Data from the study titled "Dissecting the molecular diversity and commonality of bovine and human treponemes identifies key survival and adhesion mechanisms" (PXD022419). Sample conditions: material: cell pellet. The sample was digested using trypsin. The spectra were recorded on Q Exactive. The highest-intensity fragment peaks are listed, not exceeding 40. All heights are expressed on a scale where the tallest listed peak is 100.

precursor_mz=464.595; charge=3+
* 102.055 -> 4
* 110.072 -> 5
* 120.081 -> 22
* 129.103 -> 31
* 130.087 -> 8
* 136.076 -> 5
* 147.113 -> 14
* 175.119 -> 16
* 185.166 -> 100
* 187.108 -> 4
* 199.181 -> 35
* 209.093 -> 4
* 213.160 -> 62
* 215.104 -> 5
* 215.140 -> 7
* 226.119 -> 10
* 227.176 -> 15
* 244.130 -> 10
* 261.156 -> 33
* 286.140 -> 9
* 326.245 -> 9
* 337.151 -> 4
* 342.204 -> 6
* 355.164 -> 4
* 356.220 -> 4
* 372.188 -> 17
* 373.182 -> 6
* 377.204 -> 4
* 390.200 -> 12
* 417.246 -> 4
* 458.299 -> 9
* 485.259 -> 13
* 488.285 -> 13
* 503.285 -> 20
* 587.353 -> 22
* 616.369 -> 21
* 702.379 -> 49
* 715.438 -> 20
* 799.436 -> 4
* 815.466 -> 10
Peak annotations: 261.156 -> y2 | 129.103 -> y1-H2O | 120.081 -> imm. F | 503.285 -> y4 | 372.188 -> y3-H2O | 147.113 -> y1 | 390.200 -> y3 | 244.130 -> y2-NH3 | 130.087 -> y1-NH3 | 215.140 -> a2 | 102.055 -> imm. E
Potential peptides: {"LEKIQEFIENK via the M+1 peak": "80%", "none of these": "20%"}
Precursor neutral mass: 1390.763 Da (M+1 peak)
Likely co-fragmented peptide: LLDVALER (2+, m/z 464.78): 175.119 -> y1 | 227.176 -> b2 | 342.204 -> b3 | 417.246 -> y3 | 488.285 -> y4 | 587.353 -> y5 | 702.379 -> y6 | 815.466 -> y7